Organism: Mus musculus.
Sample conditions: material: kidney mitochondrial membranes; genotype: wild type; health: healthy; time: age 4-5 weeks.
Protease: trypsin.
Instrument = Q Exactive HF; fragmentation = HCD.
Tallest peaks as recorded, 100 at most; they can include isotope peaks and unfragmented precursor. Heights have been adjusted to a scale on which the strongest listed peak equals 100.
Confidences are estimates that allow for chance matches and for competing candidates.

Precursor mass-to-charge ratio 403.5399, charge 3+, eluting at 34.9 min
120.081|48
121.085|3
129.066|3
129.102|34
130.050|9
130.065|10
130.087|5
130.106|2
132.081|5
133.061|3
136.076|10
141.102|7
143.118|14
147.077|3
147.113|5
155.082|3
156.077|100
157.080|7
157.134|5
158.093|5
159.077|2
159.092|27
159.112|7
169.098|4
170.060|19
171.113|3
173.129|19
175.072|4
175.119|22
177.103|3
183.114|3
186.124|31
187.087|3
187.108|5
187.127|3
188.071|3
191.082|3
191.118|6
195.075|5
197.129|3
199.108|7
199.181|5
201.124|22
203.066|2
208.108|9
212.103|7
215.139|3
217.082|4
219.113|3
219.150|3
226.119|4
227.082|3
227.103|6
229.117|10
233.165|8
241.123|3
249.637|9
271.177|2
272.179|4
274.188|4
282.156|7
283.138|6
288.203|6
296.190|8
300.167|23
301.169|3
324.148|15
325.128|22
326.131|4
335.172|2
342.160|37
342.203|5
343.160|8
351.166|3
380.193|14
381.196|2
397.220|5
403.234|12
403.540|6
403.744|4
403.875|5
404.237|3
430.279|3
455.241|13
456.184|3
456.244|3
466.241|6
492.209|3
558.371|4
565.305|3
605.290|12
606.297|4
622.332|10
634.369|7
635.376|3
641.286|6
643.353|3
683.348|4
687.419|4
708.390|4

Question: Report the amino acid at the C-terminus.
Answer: Histidine, written H.

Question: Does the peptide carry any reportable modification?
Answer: Nope.

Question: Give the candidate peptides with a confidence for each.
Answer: {"GKNPEDLIWH": "confident"}

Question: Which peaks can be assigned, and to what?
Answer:
- 156.077: y1
- 342.160: y2
- 186.124: b2
- 159.092: imm. W
- 300.167: b3
- 324.148: y2-18
- 380.193: b4-17
- 455.241: y3
- 343.160: y2 iso1
- 157.080: y1 iso1
- 282.156: b3-18
- 641.286: b6
- 283.138: b3-17
- 403.540: parent^3
- 342.203: int(DLI)
- 397.220: b4
- 403.875: parent^3 iso1
- 683.348: y5
- 169.098: b2-17
- 456.244: y3 iso1
- 187.127: b2 iso1
- 301.169: b3 iso1
- 381.196: b4-17 iso1

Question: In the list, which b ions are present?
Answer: b2, b3, b4 and b6.